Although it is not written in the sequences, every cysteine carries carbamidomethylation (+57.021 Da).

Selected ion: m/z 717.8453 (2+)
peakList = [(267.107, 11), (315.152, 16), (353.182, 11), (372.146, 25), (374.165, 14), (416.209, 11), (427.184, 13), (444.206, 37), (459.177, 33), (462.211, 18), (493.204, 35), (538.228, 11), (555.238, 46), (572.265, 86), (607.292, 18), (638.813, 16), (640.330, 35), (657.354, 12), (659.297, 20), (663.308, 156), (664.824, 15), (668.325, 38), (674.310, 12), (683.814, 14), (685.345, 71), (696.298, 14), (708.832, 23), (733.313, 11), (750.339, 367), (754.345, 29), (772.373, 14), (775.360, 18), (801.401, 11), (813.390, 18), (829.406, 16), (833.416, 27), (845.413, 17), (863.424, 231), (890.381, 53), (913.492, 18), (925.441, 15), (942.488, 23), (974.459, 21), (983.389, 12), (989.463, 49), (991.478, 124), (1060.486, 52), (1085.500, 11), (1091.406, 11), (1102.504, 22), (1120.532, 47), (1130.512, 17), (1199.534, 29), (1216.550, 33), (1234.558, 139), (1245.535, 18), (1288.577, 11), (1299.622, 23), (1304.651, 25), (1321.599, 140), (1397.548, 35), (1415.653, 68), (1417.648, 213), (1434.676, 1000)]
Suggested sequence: ISNEQLSGLCDAK
How sure: 0.99
Also possible: none found
Molecular formula: C58H99N17O23S | Calculated mass: 1433.6820 Da | Cleavages seen: 11 of 12 | Source protein: Adenylosuccinate lyase C-terminal domain-containing protein (PDIGIT_LOCUS4505, A0A9W4XNE4) | Position in protein: 445-457 | Species: Periconia digitata | Neutral mass: 1433.676 Da
Fragment ions: 493.204 [y4], 663.308 [y6], 750.339 [y7], 863.424 [y8], 991.478 [y9], 1120.532 [y10], 1234.558 [y11], 1321.599 [y12], 444.206 [b4], 572.265 [b5], 685.345 [b6], 772.373 [b7], 829.406 [b8], 942.488 [b9], 1102.504 [b10], 1288.577 [b12], 733.313 [y7-NH3], 845.413 [y8-H2O], 974.459 [y9-NH3], 1216.550 [y11-H2O], 427.184 [b4-NH3], 555.238 [b5-NH3], 668.325 [b6-NH3], 925.441 [b9-NH3], 1085.500 [b10-NH3], 1199.534 [b11-H2O], 416.209 [a4], 657.354 [a6], 801.401 [a8], 708.832 [p-H2O++], 1434.676 [p], 372.146 [internal NEQ], 459.177 [internal SNEQ]

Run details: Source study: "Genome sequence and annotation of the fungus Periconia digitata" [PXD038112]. Source organism: Periconia digitata. Recorded for this sample: strain: Y3 (CNCM I-4278); material: mycelium. The enzyme used for digestion was trypsin. Acquired on timsTOF Pro.